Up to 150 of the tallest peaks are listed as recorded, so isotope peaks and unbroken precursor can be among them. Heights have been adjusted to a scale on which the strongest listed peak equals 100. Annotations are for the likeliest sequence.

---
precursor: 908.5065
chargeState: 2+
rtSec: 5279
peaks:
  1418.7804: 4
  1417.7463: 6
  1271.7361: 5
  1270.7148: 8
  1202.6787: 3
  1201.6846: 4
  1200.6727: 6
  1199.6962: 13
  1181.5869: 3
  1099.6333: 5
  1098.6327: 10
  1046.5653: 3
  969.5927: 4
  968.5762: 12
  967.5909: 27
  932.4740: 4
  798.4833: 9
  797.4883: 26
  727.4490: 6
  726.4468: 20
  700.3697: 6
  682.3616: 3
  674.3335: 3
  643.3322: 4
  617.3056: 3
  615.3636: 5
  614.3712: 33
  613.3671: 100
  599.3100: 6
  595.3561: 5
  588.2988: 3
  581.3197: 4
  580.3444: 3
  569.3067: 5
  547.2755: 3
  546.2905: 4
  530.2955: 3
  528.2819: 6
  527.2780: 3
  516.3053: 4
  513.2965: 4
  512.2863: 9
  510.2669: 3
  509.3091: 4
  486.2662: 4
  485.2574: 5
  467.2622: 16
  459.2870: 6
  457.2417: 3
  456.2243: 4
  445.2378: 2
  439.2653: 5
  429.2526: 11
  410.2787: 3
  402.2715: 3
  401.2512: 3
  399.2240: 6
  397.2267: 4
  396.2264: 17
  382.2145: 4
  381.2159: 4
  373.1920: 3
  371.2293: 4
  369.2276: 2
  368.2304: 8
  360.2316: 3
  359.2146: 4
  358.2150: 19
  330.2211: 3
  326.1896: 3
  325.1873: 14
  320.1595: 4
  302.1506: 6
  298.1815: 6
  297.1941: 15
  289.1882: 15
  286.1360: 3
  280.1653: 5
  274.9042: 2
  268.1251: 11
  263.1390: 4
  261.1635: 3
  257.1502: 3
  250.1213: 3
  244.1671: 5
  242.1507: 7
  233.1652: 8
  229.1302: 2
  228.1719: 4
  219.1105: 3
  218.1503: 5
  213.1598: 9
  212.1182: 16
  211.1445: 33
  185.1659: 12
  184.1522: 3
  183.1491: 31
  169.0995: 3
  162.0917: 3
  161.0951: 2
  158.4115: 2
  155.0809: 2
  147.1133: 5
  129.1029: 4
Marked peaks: {"147.1133": "y1", "218.1503": "y2", "289.1882": "y3", "402.2715": "y4", "459.2870": "y5", "516.3053": "y6", "613.3671": "y7", "726.4468": "y8", "797.4883": "y9", "967.5909": "y11", "1098.6327": "y12", "1199.6962": "y13", "1270.7148": "y14", "286.1360": "b3", "399.2240": "b4", "546.2905": "b5", "129.1029": "y1-H2O", "268.1251": "b3-H2O", "381.2159": "b4-H2O", "528.2819": "b5-H2O", "599.3100": "b6-H2O", "700.3697": "b7-H2O", "161.0951": "a2", "371.2293": "a4", "155.0809": "PG internal", "183.1491": "PL-CO internal", "211.1445": "PL internal", "219.1105": "FA internal", "242.1507": "GIA internal", "302.1506": "MGI internal", "320.1595": "FAT internal", "325.1873": "LPGG internal", "358.2150": "PLF internal", "373.1920": "MGIA internal", "396.2264": "PGGIA internal", "429.2526": "PLFA internal", "467.2622": "PGGIAA internal", "530.2955": "PLFAT internal", "184.1522": "PL-CO internal iso1", "326.1896": "LPGG internal iso1", "359.2146": "PLF internal iso1", "397.2267": "PGGIA internal iso1", "614.3712": "y7 iso1", "727.4490": "y8 iso1", "1099.6333": "y12 iso1"}
Top hit: TSPLFATMGIALPGGIAAK
Est. probability: 99%
Modified residues: none | Theoretical neutral mass: 1814.9964 Da | Precursor mass error: +1.1 ppm | Source protein: Pyruvate oxidase (spxB, Q54970) | Residues: 409-427 | Observed mass: 1814.998 Da | Order taken from the database: T1-P3, G9-I10

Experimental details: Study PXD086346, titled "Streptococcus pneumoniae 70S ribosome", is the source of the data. The origin of the sample is Streptococcus pneumoniae TIGR4. Recorded for this sample: strain: TIGR4; material: purified 70S ribosome; extract: in-gel trypsin digest, three gel slices. Proteins were digested with trypsin. Mass spectrometer used: Q Exactive HF.